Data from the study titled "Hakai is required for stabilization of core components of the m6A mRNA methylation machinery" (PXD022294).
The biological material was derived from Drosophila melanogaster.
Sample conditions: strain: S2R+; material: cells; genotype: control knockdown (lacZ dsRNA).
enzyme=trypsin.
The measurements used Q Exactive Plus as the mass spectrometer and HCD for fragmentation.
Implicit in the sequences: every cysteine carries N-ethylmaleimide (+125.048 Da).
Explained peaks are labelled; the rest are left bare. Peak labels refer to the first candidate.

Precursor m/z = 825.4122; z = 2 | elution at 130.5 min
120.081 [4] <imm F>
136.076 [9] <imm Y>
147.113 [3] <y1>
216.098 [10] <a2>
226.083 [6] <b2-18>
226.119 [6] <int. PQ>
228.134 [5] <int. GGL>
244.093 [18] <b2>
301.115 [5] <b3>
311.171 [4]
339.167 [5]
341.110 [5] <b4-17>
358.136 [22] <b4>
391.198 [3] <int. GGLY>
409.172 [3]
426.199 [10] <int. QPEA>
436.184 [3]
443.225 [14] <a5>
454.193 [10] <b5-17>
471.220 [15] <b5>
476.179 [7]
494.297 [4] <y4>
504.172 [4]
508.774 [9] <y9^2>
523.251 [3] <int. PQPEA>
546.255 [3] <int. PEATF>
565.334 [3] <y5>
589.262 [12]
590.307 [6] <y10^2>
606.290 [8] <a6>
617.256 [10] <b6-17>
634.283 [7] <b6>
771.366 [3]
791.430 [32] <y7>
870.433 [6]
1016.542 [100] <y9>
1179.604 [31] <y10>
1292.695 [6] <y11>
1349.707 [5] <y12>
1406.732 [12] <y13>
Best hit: NEGGLYPQPEATFVK
Posterior probability: 0.99
Modifications: none
Intensity explained: 89%
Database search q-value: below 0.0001
From protein: FACT complex subunit spt16 (dre4, Q8IRG6)